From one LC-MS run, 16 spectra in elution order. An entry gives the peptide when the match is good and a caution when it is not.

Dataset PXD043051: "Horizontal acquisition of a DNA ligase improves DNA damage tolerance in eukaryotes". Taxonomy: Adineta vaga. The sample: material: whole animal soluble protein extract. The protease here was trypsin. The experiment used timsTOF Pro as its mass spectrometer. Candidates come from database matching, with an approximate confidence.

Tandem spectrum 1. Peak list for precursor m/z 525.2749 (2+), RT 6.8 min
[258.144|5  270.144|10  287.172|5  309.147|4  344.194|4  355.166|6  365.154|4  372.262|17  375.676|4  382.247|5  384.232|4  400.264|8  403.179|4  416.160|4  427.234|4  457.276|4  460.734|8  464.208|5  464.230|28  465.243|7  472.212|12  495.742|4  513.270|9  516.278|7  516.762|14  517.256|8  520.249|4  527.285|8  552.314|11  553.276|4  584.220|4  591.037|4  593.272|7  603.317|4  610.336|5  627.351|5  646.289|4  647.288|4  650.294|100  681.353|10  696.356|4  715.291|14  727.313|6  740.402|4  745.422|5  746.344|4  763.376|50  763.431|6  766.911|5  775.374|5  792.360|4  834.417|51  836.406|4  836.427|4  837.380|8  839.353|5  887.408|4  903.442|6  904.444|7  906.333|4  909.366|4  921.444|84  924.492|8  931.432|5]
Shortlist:
1. KSAIGEGMTR (confidence 0.99)
PTMs: none
Calculated monoisotopic mass: 1048.5335 Da
Intensity explained: 55%
Backbone bonds with an ion: 6 of 9
Neutral mass: 1048.535 Da
Order taken from the database: G7-R10
Fragment assignments: 270.144 b3-NH3+ | 287.172 b3+ | 382.247 b4-H2O+ | 457.276 b5+ | 464.230 y4+ | 516.762 parent-NH3++ | 593.272 y5+ | 650.294 y6+ | 746.344 y7-NH3+ | 763.376 y7+ | 834.417 y8+ | 903.442 y9-H2O+ | 921.444 y9+

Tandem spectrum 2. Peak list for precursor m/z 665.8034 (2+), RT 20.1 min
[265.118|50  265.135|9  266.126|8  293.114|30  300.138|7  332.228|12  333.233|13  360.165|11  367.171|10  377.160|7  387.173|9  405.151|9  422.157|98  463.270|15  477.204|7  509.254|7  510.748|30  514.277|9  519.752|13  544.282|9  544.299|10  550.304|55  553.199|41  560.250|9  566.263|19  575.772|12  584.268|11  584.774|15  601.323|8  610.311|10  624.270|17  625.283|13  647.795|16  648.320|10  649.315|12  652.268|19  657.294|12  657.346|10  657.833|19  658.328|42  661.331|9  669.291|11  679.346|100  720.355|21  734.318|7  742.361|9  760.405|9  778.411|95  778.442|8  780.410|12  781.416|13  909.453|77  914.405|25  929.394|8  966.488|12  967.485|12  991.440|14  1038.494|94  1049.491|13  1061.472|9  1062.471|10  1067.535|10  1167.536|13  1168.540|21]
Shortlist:
1. YEEMVESMK[Carbamidomethyl]K (confidence 0.70)
2. YEEMVESMKK[Carbamidomethyl] (confidence 0.05)
The peaks do not settle the modification site.
Neutral mass: 1329.592 Da
Fragment assignments under the best match: 265.118 a2+ | 293.114 b2+ | 332.228 y2+ | 422.157 b3+ | 463.270 y3+ | 510.748 y8-H2O++ | 519.752 y8++ | 550.304 y4+ | 553.199 b4+ | 584.268 y9++ | 584.774 y9++ isotope | 624.270 a5+ | 652.268 b5+ | 657.294 parent-NH3++ | 661.331 y5-H2O+ | 679.346 y5+ | 760.405 y6-H2O+ | 778.411 y6+ | 909.453 y7+ | 1038.494 y8+ | 1167.536 y9+

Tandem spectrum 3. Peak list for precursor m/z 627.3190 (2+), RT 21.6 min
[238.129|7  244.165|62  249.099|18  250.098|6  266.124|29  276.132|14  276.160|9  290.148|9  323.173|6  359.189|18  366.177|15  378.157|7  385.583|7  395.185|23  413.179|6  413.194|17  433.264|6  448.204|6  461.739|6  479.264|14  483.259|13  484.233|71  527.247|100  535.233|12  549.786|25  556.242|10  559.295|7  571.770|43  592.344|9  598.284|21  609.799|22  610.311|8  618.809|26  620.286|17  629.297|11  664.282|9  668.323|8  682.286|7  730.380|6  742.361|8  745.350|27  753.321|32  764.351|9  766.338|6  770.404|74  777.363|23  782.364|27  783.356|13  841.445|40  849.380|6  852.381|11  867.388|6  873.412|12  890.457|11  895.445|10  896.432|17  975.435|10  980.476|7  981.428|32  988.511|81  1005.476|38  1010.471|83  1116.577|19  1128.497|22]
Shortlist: not identified
Neutral mass: 1252.623 Da

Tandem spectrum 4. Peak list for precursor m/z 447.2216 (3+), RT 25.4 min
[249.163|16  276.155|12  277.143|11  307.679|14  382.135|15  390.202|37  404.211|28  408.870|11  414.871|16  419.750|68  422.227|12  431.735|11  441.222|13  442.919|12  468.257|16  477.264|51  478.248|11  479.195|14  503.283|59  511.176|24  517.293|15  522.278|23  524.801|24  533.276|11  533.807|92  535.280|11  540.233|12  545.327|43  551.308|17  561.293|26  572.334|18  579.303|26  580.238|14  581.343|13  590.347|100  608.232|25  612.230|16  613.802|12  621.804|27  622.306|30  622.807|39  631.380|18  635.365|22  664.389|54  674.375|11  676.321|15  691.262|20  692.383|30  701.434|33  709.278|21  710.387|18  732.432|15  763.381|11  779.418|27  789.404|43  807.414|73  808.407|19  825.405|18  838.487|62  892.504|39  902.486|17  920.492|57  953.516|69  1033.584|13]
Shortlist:
1. PHEDETKLNEK (confidence 0.99)
PTMs: none
Calculated monoisotopic mass: 1338.6416 Da
Intensity explained: 22%
Backbone bonds with an ion: 7 of 10
Neutral mass: 1338.643 Da
Order taken from the database: H2-D4, E10-K11
Fragment assignments: 276.155 y2+ | 307.679 y5-NH3++ | 390.202 y3+ | 414.871 y10+++ | 422.227 y7-H2O++ | 441.222 parent-H2O+++ | 479.195 b4+ | 503.283 y4+ | 580.238 a5+ | 608.232 b5+ | 621.804 y10++ | 622.306 y10++ isotope | 622.807 y10++ 2nd isotope | 631.380 y5+ | 691.262 b6-H2O+ | 709.278 b6+ | 732.432 y6+

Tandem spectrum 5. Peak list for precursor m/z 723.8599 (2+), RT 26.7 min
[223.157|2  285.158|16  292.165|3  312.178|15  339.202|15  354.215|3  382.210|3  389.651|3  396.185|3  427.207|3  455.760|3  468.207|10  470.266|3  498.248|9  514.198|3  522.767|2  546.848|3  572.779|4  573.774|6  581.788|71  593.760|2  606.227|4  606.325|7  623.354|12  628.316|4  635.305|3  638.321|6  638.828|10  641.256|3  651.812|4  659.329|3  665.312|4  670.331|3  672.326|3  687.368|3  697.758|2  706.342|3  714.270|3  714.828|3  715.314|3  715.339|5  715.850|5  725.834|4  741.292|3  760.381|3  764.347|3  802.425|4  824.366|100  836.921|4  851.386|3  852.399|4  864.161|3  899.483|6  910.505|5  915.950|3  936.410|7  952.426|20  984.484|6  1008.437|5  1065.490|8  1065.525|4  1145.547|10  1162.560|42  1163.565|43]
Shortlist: none found
Neutral mass: 1445.705 Da

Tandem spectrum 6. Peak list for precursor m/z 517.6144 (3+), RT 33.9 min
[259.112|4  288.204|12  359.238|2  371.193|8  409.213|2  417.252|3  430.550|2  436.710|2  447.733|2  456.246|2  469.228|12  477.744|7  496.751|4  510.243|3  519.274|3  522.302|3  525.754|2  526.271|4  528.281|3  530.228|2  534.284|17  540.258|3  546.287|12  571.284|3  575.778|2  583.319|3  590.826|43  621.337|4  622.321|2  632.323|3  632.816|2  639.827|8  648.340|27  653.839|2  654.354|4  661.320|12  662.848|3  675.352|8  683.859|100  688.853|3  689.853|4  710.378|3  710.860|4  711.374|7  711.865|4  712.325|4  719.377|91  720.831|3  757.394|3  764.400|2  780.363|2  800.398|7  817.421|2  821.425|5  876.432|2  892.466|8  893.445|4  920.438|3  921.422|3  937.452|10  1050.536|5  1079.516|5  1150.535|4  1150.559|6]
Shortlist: unidentified
Neutral mass: 1549.821 Da

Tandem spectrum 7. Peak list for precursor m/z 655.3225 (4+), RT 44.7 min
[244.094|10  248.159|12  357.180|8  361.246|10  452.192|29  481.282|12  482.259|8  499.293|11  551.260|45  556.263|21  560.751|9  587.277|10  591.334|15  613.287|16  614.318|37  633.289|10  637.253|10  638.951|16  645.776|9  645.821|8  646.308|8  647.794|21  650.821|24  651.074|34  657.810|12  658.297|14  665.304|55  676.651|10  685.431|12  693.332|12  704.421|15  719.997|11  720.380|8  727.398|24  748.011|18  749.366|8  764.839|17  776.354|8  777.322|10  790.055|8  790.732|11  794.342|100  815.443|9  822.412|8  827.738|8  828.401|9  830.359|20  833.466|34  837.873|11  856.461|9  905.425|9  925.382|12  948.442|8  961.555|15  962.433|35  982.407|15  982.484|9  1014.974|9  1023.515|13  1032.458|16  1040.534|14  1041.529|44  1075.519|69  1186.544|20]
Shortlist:
1. HLTRPDFDENSSEEKEIE[Methyl]SITK (confidence 0.85)
PTMs: methylation on E18
Calculated monoisotopic mass: 2617.2508 Da
Intensity explained: 28%
Backbone bonds with an ion: 13 of 21
Neutral mass: 2617.261 Da
Order taken from the database: T3-D6, F7-D8, S11-E13, E18-S19, T21-K22
Fragment assignments: 248.159 y2+ | 361.246 y3+ | 481.282 y8++ | 556.263 b9++ | 591.334 y5+ | 613.287 b10++ | 638.951 b16+++ | 647.794 b11-H2O++ | 650.821 parent-H2O++++ | 651.074 parent-NH3++++ | 676.651 b17+++ | 704.421 y6+ | 720.380 b6+ | 764.839 b13++ | 790.055 y20+++ | 815.443 y7-H2O+ | 827.738 y21+++ | 833.466 y7+ | 961.555 y8+ | 982.484 b8+

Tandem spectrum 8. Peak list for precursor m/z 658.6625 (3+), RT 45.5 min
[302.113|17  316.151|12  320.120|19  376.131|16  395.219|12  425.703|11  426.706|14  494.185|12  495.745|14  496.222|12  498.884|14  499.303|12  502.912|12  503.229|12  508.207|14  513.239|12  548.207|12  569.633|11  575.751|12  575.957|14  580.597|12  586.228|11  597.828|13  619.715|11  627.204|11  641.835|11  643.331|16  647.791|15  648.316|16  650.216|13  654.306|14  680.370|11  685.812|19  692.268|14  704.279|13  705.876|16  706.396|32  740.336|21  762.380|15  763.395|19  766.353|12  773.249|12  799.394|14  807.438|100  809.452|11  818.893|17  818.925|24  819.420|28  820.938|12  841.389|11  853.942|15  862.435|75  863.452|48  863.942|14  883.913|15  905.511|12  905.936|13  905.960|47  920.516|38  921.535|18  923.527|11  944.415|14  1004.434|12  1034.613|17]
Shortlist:
1. YSSLN[Deamidated]QSC[Carbamidomethyl]IITC[Carbamidomethyl]SALKK (confidence 0.60)
2. YSSLNQ[Deamidated]SC[Carbamidomethyl]IITC[Carbamidomethyl]SALKK (confidence 0.25)
The peaks do not settle the modification site.
Neutral mass: 1972.966 Da
Fragment assignments under the best match: 316.151 SLN[Deamidated] internal | 320.120 b3-H2O+ | 395.219 y7-H2O++ | 706.396 y6+ | 762.380 y13++ | 807.438 y7+ | 818.925 y14++ | 819.420 y14++ isotope | 853.942 y15-NH3++ | 862.435 y15++ | 905.936 b16-NH3++ | 905.960 y16++ | 920.516 y8+

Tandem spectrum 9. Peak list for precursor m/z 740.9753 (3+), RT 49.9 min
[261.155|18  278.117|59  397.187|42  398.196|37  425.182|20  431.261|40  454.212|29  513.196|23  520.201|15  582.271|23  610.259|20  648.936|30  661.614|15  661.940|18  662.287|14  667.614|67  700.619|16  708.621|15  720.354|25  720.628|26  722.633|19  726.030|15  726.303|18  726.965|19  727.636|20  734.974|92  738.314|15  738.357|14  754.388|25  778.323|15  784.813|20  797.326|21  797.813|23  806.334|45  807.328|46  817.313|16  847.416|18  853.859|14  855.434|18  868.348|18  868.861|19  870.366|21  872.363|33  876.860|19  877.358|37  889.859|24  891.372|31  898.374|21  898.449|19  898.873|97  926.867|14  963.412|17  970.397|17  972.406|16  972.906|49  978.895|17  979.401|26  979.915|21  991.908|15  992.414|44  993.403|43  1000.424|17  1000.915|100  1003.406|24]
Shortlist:
1. GYGFGQGAGTLGM[Oxidation]DTGEHLGNK plus a calcium ion in place of two protons (+37.947 Da), site not determined (confidence 0.40)
Neutral mass: 2219.904 Da
Fragment assignments: 261.155 y2+ | 278.117 b3+ | 397.187 a4+ | 425.182 b4+ | 431.261 y4+ | 610.259 b6+ | 667.614 y20+++ | 734.974 parent-H2O+++ | 738.314 b8+ | 754.388 y7+ | 778.323 b9-NH3+ | 797.326 y16-H2O++ | 797.813 y16-NH3++ | 806.334 y16++ | 855.434 y8+ | 870.366 y17++ | 889.859 y18-H2O++ | 898.873 y18++ | 963.412 y19-H2O++ | 972.406 y19++ | 991.908 y20-H2O++ | 992.414 y20-NH3++ | 1000.915 y20++

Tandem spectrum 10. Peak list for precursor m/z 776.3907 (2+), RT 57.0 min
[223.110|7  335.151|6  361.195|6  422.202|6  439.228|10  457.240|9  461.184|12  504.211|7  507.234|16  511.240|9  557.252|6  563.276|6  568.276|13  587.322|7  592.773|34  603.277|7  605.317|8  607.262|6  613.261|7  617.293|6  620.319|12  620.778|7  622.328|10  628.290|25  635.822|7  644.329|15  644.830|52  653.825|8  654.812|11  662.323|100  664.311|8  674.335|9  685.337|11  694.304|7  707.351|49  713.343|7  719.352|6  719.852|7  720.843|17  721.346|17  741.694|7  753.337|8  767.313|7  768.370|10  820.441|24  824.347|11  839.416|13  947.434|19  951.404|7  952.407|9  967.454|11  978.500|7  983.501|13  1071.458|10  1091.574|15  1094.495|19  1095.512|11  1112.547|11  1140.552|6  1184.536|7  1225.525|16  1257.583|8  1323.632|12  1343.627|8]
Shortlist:
1. LNPNEYLSITAC[Carbamidomethyl]R isolated at M+1 (confidence 0.85)
PTMs: carbamidomethylation on C12
Calculated monoisotopic mass: 1549.7559 Da
Intensity explained: 37%
Backbone bonds with an ion: 9 of 12
Neutral mass: 1550.767 Da (M+1 peak)
Order taken from the database: P3-N4, T10-A11, C12-R13
Fragment assignments: 335.151 y2+ | 422.202 b4-NH3+ | 439.228 b4+ | 504.211 PNEY internal | 507.234 y4+ | 568.276 b5+ | 617.293 PNEYL internal | 620.319 y5+ | 662.323 y11++ | 707.351 y6+ | 719.352 y12++ | 719.852 y12++ isotope | 820.441 y7+ | 983.501 y8+ | 1095.512 y9-NH3+ | 1112.547 y9+ | 1323.632 y11+

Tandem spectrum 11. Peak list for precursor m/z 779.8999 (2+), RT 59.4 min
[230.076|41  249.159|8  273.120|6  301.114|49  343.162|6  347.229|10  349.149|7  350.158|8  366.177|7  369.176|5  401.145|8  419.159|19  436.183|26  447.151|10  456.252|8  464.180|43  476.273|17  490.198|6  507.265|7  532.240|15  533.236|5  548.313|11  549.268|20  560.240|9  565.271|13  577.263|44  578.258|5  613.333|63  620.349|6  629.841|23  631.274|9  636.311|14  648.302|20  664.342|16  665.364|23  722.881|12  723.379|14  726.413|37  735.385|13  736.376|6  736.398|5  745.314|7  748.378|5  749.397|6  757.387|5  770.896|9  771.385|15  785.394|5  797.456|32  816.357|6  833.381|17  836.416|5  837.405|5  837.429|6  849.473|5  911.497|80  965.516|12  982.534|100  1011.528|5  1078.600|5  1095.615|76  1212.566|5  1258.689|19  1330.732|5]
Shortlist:
1. NN[Deamidated]AYLANAIHEVTK (confidence 0.95)
PTMs: deamidation on N2
Calculated monoisotopic mass: 1557.7787 Da
Intensity explained: 80%
Backbone bonds with an ion: 11 of 13
Neutral mass: 1557.785 Da
Order taken from the database: V12-K14
Fragment assignments: 230.076 b2+ | 273.120 a3+ | 301.114 b3+ | 347.229 y3+ | 366.177 HEV internal | 436.183 a4+ | 447.151 b4-NH3+ | 456.252 y8++ | 464.180 b4+ | 476.273 y4+ | 548.313 y10++ | 549.268 a5+ | 560.240 b5-NH3+ | 577.263 b5+ | 613.333 y5+ | 629.841 y11++ | 631.274 b6-NH3+ | 648.302 b6+ | 665.364 y12++ | 722.881 y13++ | 723.379 y13++ isotope | 726.413 y6+ | 745.314 b7-NH3+ | 770.896 parent-H2O++ | 771.385 parent-NH3++ | 797.456 y7+ | 816.357 b8-NH3+ | 833.381 b8+ | 911.497 y8+ | 965.516 y9-NH3+ | 982.534 y9+ | 1078.600 y10-NH3+ | 1095.615 y10+ | 1212.566 b11+ | 1258.689 y11+

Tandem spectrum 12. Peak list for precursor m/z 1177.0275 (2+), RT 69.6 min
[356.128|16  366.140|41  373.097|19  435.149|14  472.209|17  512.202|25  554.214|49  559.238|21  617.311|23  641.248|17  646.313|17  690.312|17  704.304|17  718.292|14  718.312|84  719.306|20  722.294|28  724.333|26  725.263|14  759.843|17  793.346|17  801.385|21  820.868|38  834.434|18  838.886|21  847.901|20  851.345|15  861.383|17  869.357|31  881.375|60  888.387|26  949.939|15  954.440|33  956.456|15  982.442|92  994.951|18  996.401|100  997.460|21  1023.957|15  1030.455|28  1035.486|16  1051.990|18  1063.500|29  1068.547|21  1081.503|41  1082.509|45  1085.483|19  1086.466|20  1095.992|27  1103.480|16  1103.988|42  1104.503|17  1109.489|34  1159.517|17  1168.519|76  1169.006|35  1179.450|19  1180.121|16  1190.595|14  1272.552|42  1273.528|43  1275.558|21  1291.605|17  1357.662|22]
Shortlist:
1. YSSD[Methyl]TTAELVYLDYGNNEER (confidence 0.20)
2. YSSDTTAE[Methyl]LVYLDYGNNEER (confidence 0.15)
The peaks do not settle the modification site.
Neutral mass: 2352.040 Da
Fragment assignments under the best match: 718.312 y6+ | 722.294 b7-H2O+ | 851.345 b8-H2O+ | 869.357 b8+ | 881.375 y7+ | 954.440 a9+ | 982.442 b9+ | 996.401 y8+ | 1051.990 y18++ | 1063.500 b10-H2O+ | 1081.503 b10+ | 1082.509 b10+ isotope | 1109.489 y9+ | 1168.519 parent-NH3++ | 1272.552 y10+ | 1357.662 b12+

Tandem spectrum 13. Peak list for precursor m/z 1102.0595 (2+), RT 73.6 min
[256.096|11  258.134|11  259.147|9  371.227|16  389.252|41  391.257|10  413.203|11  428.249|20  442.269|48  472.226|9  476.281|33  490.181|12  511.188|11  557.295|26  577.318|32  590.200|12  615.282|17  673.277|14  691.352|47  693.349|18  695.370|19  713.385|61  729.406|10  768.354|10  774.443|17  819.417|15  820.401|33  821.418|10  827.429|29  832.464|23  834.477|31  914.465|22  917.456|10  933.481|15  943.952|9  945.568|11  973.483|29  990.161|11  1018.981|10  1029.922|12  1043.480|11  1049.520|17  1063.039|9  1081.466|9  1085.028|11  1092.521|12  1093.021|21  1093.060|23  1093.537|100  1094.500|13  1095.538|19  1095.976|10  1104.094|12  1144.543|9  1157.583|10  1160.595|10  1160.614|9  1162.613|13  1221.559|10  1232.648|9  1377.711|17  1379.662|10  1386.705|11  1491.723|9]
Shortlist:
1. TGVLADGVNSELDLQNGMTVR[Methyl] (confidence 0.85)
PTMs: methylation on R21
Calculated monoisotopic mass: 2202.0950 Da
Intensity explained: 45%
Backbone bonds with an ion: 12 of 20
Neutral mass: 2202.104 Da
Order taken from the database: T1-V3, G7-V8, L12-L14, G17-M18, T19-R21
Fragment assignments: 371.227 b4+ | 389.252 y3+ | 442.269 b5+ | 557.295 b6+ | 577.318 y5+ | 691.352 y6+ | 695.370 b8-H2O+ | 713.385 b8+ | 819.417 y7+ | 827.429 b9+ | 914.465 b10+ | 973.483 y18++ | 1043.480 b11+ | 1093.060 parent-H2O++ | 1093.537 parent-NH3++ | 1160.614 y10+

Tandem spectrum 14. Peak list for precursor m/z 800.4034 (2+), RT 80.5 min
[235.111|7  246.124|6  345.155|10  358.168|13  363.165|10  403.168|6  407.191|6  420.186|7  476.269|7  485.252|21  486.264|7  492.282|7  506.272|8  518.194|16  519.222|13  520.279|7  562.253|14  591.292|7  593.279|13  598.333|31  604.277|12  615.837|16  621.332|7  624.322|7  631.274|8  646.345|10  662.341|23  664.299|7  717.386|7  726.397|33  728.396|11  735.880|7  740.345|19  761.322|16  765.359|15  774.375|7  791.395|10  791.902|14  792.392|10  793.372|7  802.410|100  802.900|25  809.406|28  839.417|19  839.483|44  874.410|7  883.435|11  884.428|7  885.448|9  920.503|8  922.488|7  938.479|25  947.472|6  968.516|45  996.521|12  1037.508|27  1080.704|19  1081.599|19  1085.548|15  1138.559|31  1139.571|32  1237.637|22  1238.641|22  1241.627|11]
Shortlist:
1. LDEC[Carbamidomethyl]LELQLFYR isolated at M+1 (confidence 0.99)
PTMs: carbamidomethylation on C4
Calculated monoisotopic mass: 1597.7810 Da
Intensity explained: 28%
Backbone bonds with an ion: 7 of 11
Neutral mass: 1598.792 Da (M+1 peak)
Order taken from the database: L1-E3, F10-R12
Fragment assignments: 358.168 b3+ | 403.168 EC[Carbamidomethyl]L internal | 485.252 y3+ | 518.194 b4+ | 598.333 y4+ | 621.332 y9++ | 631.274 b5+ | 726.397 y5+ | 791.395 parent-NH3++ | 791.902 parent-NH3++ isotope | 839.483 y6+ | 968.516 y7+ | 1081.599 y8+ | 1241.627 y9+

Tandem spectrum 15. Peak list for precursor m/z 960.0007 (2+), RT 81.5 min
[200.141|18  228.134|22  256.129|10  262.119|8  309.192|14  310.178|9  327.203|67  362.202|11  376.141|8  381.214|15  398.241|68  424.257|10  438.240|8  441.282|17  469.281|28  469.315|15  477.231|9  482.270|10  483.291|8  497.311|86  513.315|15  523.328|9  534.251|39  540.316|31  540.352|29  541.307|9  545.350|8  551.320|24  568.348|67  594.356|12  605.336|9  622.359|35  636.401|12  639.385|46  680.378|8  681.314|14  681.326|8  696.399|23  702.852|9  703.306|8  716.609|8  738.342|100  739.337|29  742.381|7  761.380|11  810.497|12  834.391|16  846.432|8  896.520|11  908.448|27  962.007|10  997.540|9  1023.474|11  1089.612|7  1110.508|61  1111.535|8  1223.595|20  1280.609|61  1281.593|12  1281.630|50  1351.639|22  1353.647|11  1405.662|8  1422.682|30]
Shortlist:
1. NIVAVAAGLSDGLGFGDNTK (confidence 0.75)
Neutral mass: 1917.987 Da
Fragment assignments: 200.141 a2+ | 228.134 b2+ | 262.119 GFG internal | 309.192 b3-H2O+ | 310.178 b3-NH3+ | 327.203 b3+ | 362.202 y3+ | 381.214 b4-NH3+ | 398.241 b4+ | 469.315 a5+ | 477.231 y4+ | 497.311 b5+ | 534.251 y5+ | 540.352 a6+ | 551.320 b6-NH3+ | 568.348 b6+ | 622.359 b7-NH3+ | 639.385 b7+ | 681.326 y6+ | 696.399 b8+ | 702.852 y15-H2O++ | 738.342 y7+ | 761.380 y16++ | 834.391 y8-NH3+ | 846.432 y18++ | 896.520 b10+ | 908.448 y9+ | 1023.474 y10+ | 1110.508 y11+ | 1223.595 y12+ | 1280.609 y13+ | 1351.639 y14+ | 1405.662 y15-NH3+ | 1422.682 y15+

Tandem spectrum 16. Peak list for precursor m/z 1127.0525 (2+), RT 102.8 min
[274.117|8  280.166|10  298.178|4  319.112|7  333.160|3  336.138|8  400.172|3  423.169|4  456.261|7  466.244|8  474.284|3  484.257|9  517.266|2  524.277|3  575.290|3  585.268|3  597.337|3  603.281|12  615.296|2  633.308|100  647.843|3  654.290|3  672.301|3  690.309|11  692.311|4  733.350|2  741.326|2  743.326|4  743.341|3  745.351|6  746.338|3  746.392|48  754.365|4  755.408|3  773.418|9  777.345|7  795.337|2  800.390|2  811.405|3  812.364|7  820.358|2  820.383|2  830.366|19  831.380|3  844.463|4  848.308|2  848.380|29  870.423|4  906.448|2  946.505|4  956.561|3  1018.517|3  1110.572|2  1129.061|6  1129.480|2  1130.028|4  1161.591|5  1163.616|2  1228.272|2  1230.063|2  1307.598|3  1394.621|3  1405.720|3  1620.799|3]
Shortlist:
1. DSFGPVSSAPFGSASILPISWM (confidence 0.99)
PTMs: none
Calculated monoisotopic mass: 2252.0824 Da
Intensity explained: 67%
Backbone bonds with an ion: 11 of 21
Neutral mass: 2252.090 Da
Order taken from the database: D1-V6, P10-F11, G12-A14, P18-I19, W21-M22
Fragment assignments: 274.117 SW internal | 280.166 PIS-H2O internal | 298.178 PIS internal | 336.138 y2+ | 423.169 y3+ | 484.257 PISW internal | 585.268 b6-H2O+ | 603.281 b6+ | 615.296 y5-H2O+ | 633.308 y5+ | 672.301 b7-H2O+ | 690.309 b7+ | 746.392 y6+ | 777.345 b8+ | 820.383 a9+ | 830.366 b9-H2O+ | 848.380 b9+ | 946.505 y8+ | 1161.591 y11+ | 1307.598 b14+ | 1394.621 b15+ | 1405.720 y13+ | 1620.799 b17+